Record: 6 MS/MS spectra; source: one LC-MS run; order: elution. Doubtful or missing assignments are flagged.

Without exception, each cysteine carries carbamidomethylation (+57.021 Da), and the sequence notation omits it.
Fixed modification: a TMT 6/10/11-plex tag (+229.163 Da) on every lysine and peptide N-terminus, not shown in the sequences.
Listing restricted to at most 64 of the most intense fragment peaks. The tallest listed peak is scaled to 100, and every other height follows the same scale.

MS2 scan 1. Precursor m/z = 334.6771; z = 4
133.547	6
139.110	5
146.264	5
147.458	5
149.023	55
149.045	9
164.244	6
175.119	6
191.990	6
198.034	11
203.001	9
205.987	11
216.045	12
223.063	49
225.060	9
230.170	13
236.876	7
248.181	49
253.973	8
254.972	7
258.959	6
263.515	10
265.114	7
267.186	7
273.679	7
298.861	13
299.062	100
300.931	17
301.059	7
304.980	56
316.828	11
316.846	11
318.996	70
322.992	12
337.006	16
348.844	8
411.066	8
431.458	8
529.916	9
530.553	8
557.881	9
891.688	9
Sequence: unknown

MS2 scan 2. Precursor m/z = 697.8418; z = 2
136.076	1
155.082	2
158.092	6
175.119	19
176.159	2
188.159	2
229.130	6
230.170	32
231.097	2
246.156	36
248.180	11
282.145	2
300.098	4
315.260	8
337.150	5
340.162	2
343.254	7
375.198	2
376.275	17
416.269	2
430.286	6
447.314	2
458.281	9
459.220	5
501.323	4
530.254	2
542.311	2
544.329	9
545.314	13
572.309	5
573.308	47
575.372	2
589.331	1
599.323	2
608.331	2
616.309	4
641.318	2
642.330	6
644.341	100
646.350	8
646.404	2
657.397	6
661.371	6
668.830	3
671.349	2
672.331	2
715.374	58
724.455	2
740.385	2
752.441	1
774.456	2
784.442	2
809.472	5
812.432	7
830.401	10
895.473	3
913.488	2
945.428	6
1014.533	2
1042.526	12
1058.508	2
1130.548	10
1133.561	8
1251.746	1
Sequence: no peptide assigned

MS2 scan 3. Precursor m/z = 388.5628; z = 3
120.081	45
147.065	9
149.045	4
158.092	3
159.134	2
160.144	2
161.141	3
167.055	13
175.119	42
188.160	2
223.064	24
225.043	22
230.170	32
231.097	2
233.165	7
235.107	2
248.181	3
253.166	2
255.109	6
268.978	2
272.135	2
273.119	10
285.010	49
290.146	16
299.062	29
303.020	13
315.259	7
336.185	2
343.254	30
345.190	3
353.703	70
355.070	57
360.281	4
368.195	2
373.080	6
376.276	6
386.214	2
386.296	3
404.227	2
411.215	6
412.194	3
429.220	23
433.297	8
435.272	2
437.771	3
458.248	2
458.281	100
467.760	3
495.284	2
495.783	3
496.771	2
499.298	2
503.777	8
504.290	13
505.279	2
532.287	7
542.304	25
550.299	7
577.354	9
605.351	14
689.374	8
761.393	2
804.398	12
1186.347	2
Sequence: LDFLRDR 80%
Fragment annotation: [(120.081, "immonium F"), (158.092, "y1-NH3"), (175.119, "y1"), (230.170, "tag ion"), (272.135, "y2-H2O"), (273.119, "y2-NH3"), (290.146, "y2"), (315.259, "a1"), (343.254, "b1"), (345.190, "y5-NH3(2+)"), (353.703, "y5(2+)"), (411.215, "y6(2+)"), (429.220, "y3-NH3"), (437.771, "b5(2+)"), (458.281, "b2"), (495.284, "b6(2+)"), (532.287, "int. DFLR"), (542.304, "y4-NH3"), (577.354, "a3"), (605.351, "b3"), (689.374, "y5-NH3"), (804.398, "y6-NH3")]

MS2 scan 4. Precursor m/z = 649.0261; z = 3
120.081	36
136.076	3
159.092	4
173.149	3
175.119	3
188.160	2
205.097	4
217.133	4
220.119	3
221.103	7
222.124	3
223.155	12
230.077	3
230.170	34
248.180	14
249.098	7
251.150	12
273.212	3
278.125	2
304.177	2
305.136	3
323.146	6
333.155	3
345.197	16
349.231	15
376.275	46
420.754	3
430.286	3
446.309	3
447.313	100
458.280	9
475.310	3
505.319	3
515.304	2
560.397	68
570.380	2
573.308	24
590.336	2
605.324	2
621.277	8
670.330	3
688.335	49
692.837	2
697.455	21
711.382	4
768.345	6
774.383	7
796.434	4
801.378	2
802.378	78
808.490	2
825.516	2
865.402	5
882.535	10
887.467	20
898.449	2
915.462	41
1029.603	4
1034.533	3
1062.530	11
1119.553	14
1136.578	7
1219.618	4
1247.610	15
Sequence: unassigned

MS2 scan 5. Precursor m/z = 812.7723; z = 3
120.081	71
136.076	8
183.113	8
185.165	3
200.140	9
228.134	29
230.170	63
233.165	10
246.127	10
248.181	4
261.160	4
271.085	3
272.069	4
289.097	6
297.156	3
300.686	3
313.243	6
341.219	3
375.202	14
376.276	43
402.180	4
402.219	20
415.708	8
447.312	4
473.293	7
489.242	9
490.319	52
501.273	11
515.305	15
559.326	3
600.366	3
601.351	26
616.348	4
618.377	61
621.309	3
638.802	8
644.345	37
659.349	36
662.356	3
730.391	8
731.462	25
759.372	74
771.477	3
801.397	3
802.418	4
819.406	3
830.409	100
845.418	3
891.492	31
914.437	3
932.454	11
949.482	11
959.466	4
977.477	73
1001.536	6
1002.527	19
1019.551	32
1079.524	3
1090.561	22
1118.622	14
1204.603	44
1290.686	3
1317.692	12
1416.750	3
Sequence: no reliable match

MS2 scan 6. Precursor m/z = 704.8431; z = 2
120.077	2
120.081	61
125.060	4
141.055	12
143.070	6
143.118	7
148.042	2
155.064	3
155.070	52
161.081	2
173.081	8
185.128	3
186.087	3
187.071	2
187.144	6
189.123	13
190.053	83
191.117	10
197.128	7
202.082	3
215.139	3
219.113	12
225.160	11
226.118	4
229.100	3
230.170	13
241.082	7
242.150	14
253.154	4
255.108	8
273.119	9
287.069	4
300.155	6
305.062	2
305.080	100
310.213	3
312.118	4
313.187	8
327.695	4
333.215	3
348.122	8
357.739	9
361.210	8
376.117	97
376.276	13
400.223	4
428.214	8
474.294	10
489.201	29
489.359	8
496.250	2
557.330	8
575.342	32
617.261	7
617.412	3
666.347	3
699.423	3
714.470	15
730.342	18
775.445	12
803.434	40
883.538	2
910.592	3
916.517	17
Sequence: no reliable match

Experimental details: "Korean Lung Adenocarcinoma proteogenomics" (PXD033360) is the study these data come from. The sample was prepared from Homo sapiens. Experimental condition: material: lung tissue; clinical group: never-smoker lung adenocarcinoma without EGFR or ALK alteration; extract: tryptic peptides, high-pH reversed-phase fraction, global proteome; fraction: 10. The proteins had been digested by trypsin. Spectra were recorded on Q Exactive using HCD fragmentation.